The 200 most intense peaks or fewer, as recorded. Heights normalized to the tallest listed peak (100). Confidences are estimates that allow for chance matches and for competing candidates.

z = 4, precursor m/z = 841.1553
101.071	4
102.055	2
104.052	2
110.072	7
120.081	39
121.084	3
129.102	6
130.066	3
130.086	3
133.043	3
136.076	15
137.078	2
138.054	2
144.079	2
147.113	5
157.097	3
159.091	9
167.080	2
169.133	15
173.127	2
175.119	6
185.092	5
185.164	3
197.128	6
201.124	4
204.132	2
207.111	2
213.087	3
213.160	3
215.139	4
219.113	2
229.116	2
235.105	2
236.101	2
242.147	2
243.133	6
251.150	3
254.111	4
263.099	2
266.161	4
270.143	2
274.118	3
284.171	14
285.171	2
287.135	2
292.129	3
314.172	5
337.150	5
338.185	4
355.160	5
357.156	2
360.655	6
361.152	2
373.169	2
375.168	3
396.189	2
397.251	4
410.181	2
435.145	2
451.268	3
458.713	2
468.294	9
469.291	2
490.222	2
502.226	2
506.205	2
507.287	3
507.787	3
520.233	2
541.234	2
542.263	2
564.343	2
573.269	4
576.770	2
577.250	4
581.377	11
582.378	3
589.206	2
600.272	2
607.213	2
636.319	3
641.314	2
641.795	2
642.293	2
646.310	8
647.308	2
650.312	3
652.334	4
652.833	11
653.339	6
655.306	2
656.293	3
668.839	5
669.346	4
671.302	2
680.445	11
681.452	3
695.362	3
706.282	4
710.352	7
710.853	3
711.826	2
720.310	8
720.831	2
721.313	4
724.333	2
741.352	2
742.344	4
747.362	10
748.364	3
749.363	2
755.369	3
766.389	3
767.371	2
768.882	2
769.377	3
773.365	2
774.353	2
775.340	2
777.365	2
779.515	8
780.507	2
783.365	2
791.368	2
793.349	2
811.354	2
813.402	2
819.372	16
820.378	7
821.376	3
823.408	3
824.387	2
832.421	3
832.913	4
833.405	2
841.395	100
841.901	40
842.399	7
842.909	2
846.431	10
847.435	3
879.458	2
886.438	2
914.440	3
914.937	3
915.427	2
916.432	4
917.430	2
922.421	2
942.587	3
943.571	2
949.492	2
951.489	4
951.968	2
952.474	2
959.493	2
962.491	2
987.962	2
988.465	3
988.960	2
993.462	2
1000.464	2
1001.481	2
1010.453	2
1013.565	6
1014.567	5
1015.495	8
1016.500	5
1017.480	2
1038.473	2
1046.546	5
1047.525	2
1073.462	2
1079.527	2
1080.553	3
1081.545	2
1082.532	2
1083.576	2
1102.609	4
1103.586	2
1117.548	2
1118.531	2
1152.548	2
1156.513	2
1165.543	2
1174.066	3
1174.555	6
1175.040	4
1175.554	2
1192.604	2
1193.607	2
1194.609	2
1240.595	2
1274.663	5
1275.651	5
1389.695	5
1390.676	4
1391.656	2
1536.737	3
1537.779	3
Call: IEAMQM(ox)VPVPSSTFGSFFDGDC(cam)YVVLAIHK [0.95]
Modifications: oxidation on M6 and carbamidomethylation on C22
Elemental formula: C152H229N35O45S3
Monoisotopic mass: 3360.5869 Da
Cleavages seen: 21 of 29
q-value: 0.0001
Source protein: Villin-1 (Vil1, Q62468)
Position in protein: 24-53
Species: Mus musculus
Precursor neutral mass: 3360.592 Da
Residues the ladder does not order: I1-E2, M4-Q5, P10-T13, G15-F17, G20-D21
Assigned peaks:
- immonium Q, 101.071
- immonium E, 102.055
- immonium M, 104.052
- immonium H, 110.072
- immonium F, 120.081
- immonium F isotope, 121.084
- y1-H2O, 129.102
- y1-NH3, 130.086
- immonium C(cam), 133.043
- immonium Y, 136.076
- immonium Y isotope, 137.078
- y1, 147.113
- int(PS-CO), 157.097
- int(PS-H2O), 167.080
- int(VP-CO), 169.133
- int(PS), 185.092
- int(VL-CO), 185.164
- int(VP), 197.128
- int(SF-CO), 207.111
- int(VL), 213.160
- a2, 215.139
- int(SF), 235.105
- b2, 243.133
- int(IH), 251.150
- y2-H2O, 266.161
- int(FGS-H2O), 274.118
- y2, 284.171
- int(FGS), 292.129
- b3, 314.172
- int(PSST), 373.169
- int(QM(ox)V), 375.168
- y3, 397.251
- y4-NH3, 451.268
- y4, 468.294
- y5-NH3, 564.343
- b5, 573.269
- y5, 581.377
- y5 isotope, 582.378
- y6, 680.445
- y6 isotope, 681.452
- b6, 720.310
- b6 isotope, 721.313
- y13++, 768.882
- y13++ isotope, 769.377
- y7, 779.515
- b7, 819.372
- b7 isotope, 820.378
- b7 2nd isotope, 821.376
- y14-H2O++, 833.405
- y16++, 914.440
- y16++ isotope, 914.937
- b8, 916.432
- b8 isotope, 917.430
- y8, 942.587
- y17++, 987.962
- y17++ isotope, 988.465
- y17++ 2nd isotope, 988.960
- b9, 1015.495
- b9 isotope, 1016.500
- y9, 1102.609
- y21-NH3++, 1165.543
- y21++, 1174.066
- y11, 1274.663
- y12, 1389.695
- y13, 1536.737

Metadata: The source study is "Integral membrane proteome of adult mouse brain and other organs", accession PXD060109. Source organism: Mus musculus. For digestion, trypsin was used.